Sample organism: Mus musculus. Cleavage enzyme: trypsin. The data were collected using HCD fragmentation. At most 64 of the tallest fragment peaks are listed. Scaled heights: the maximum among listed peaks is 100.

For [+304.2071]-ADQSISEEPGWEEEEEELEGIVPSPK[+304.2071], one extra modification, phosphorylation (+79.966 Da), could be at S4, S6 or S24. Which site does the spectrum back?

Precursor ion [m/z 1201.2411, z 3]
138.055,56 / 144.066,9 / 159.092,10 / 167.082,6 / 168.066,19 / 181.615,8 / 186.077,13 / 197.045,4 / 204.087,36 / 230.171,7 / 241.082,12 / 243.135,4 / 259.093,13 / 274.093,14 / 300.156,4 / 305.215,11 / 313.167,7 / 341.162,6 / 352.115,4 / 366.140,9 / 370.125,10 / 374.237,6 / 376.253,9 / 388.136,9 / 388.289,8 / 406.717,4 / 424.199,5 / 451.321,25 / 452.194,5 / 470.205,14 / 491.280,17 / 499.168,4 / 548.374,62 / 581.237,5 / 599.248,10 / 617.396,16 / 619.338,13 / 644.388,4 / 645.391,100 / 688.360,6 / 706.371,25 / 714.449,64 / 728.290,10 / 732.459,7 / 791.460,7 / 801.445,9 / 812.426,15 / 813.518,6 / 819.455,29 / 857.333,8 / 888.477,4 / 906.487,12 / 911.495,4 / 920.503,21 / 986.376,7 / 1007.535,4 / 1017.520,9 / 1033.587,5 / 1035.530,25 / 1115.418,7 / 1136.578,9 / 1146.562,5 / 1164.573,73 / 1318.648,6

Fits S24, not S6: y4 at 812.426, b7 at 1035.530 and b8 at 1164.573. What is seen for b4 at 706.371, b5 at 819.455 and b8 at 1164.573 fits S24 and does not fit S4. The location is S24: [+304.2071]-ADQSISEEPGWEEEEEELEGIVPS[+79.9663]PK[+304.2071].

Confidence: 0.99
Annotated peaks:
imm W: 159.092
internal EE-H2O: 241.082
internal EL: 243.135
internal EE: 259.093
internal LEG: 300.156
whole tag: 305.215
internal PGW: 341.162
internal EEE-H2O: 370.125
b1: 376.253
internal EEE: 388.136
y4(2+): 406.717
y1: 451.321
internal EPGW: 470.205
b2: 491.280
y2: 548.374
internal PGWEE: 599.248
y3-H3PO4: 617.396
b3: 619.338
b4-H2O: 688.360
b4: 706.371
y4-H3PO4: 714.449
internal PGWEEE: 728.290
a5: 791.460
b5-H2O: 801.445
y4: 812.426
y5-H3PO4: 813.518
b5: 819.455
b6-H2O: 888.477
b6: 906.487
y5: 911.495
a7: 1007.535
b7-H2O: 1017.520
b7: 1035.530
a8: 1136.578
b8-H2O: 1146.562
b8: 1164.573
b10: 1318.648